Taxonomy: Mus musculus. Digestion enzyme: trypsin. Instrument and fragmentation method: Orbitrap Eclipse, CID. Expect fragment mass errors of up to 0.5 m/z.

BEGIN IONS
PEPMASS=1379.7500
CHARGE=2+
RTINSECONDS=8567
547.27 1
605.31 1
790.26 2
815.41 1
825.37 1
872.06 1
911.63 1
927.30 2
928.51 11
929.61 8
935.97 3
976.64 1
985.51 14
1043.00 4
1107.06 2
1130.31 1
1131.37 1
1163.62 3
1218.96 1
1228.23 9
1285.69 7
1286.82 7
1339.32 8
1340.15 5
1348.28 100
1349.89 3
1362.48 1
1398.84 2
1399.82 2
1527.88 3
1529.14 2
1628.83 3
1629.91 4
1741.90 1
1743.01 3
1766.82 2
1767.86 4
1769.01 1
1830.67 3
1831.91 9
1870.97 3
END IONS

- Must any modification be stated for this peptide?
  Reportable modification: yes; acetylation on the N-terminus, oxidation on M1, a TMT 6/10/11-plex tag on K13 and a TMT 6/10/11-plex tag on K19.

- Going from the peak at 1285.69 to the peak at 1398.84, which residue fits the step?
  The observed gap, 113.15, agrees with the residue mass of leucine or isoleucine (L/I), 113.08.

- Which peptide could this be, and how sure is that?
  (+42.01)-M(+15.99)DELQDVQLTEIK(+229.16)PLLNDK(+229.16) (firm)

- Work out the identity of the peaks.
  605.31 is y3, 790.26 is b6, 928.51 is y6, 929.61 is y6 isotope, 935.97 is y12++, 985.51 is y13++, 1043.00 is y14++, 1107.06 is y15++, 1163.62 is y16++, 1285.69 is y7, 1398.84 is y8, 1527.88 is y9, 1628.83 is y10

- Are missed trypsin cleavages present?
  None were missed.

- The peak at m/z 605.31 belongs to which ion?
  It is y3 at m/z 605.31: the last 3 residues (NDK), charge 1+.

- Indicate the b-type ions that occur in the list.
  b6.